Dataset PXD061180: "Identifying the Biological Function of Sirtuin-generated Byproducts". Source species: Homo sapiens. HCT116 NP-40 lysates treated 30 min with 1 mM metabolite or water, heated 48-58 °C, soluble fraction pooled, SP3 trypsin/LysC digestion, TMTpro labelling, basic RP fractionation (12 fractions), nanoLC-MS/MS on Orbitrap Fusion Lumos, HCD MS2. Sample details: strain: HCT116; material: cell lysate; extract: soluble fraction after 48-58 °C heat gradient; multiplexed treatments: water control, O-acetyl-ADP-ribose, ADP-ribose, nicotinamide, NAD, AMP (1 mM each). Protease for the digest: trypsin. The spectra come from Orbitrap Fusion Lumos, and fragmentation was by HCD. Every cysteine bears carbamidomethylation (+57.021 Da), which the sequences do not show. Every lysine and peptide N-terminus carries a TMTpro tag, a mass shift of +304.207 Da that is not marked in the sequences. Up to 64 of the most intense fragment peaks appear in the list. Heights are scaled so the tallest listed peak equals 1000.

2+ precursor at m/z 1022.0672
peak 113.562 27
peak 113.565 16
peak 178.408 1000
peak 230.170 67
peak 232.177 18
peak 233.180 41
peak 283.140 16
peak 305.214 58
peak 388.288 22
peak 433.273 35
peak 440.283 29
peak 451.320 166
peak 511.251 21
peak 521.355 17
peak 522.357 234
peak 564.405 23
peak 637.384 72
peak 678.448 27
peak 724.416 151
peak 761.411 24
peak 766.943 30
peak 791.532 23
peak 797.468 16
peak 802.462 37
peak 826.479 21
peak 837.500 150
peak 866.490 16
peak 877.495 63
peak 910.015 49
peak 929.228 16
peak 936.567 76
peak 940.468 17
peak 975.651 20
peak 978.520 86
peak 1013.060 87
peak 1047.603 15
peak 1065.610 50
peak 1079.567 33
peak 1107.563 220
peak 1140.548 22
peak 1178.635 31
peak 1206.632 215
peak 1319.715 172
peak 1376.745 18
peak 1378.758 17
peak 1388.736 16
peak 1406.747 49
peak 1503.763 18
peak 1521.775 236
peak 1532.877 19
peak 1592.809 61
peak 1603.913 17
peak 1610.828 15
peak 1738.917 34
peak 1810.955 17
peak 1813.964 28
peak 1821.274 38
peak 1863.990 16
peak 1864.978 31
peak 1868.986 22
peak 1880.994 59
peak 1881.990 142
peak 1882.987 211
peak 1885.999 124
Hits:
* QISQ[-17.0265]AYEVLSDAK - 0.65
Precursor neutral mass: 2042.120 Da
What each peak is: 305.214 -> tag ion | 433.273 -> b1 | 451.320 -> y1 | 522.357 -> y2 | 637.384 -> y3 | 724.416 -> y4 | 837.500 -> y5 | 936.567 -> y6 | 978.520 -> b6 | 1013.060 -> prec-H2O^2+ | 1047.603 -> y7-H2O | 1065.610 -> y7 | 1079.567 -> a7 | 1107.563 -> b7 | 1178.635 -> a8 | 1206.632 -> b8 | 1319.715 -> b9 | 1378.758 -> a10 | 1388.736 -> b10-H2O | 1406.747 -> b10 | 1503.763 -> b11-H2O | 1521.775 -> b11 | 1592.809 -> b12